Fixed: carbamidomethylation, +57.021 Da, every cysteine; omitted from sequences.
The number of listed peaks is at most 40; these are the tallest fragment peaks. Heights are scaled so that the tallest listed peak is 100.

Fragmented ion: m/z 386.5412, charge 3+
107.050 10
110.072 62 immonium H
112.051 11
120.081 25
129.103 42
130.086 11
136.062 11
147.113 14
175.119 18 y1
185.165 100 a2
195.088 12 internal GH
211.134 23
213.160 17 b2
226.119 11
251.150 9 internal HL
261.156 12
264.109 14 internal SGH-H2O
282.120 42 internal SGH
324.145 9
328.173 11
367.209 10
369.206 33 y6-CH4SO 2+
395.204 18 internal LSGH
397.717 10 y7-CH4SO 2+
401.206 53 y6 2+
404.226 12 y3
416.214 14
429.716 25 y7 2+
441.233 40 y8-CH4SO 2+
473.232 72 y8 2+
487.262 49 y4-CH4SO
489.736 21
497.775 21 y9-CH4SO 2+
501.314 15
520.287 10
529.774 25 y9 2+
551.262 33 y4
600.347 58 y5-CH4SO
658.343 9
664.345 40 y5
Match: VLSGHLM(ox)QTR [high, 99%]
Precursor error: -0.4 ppm | Bond coverage: 8 of 9 | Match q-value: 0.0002 | Organism: Mus musculus | Precursor neutral mass: 1156.602 Da | Residues the ladder does not order: Q8-T9

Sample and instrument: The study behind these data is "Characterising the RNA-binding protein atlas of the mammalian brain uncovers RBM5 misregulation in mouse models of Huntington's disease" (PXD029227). Sample from Mus musculus. Sample conditions: material: brain hemisphere dissociated cells; genotype: wild type (R6/2 littermate); treatment: UV cross-linked (254 nm); extract: oligo(dT) pull-down of RNA-bound peptides; method: Q Exactive HF, C18 nanoLC, DDA. The digesting enzyme was trypsin. Precursor fragmentation: HCD.